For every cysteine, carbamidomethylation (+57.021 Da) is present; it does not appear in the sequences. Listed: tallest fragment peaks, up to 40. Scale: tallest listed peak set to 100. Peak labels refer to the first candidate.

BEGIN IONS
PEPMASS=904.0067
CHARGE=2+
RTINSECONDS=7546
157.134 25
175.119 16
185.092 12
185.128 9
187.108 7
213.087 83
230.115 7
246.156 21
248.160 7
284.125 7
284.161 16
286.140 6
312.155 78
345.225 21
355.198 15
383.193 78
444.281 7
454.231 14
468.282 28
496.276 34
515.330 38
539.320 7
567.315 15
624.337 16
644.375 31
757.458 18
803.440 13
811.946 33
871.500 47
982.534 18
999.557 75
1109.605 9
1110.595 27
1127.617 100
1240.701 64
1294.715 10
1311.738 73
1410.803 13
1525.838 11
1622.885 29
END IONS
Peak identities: 175.119: y1 +R; 246.156: y2 +A; 345.225: y3 +V; 515.330: y5 +GL; 644.375: y6 +E; 757.458: y7 +I; 871.500: y8 +N; 999.557: y9 +Q; 1127.617: y10 +Q; 1240.701: y11 +L; 1311.738: y12 +A; 1410.803: y13 +V; 1525.838: y14 +D; 1622.885: y15 +P; 811.946: y15++; 185.128: b2 +AI; 496.276: b5 +PDV; 567.315: b6 +A; 982.534: y9-NH3; 1109.605: y10-H2O; 1110.595: y10-NH3; 1294.715: y12-NH3; 803.440: y15-NH3++; 157.134: a2; 468.282: a5; 539.320: a6; 185.092: PD-CO internal; 213.087: PD internal; 286.140: DVA internal; 312.155: PDV internal; 383.193: PDVA internal; 624.337: PDVALQ internal
Assignment: AIPDVALQQNIEGLVAR (0.99)
Mods: none
Monoisotopic mass: 1805.9999 Da
Precursor mass error: -0.6 ppm
Intensity explained: 93%
Bond coverage: 14 of 16
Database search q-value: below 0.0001
Taxon: Bdellovibrio bacteriovorus
Order taken from the database: A1-I2, G13-L14

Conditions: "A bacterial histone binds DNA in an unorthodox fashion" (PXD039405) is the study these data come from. Enzymatic digestion was performed using trypsin. Frag. method: HCD.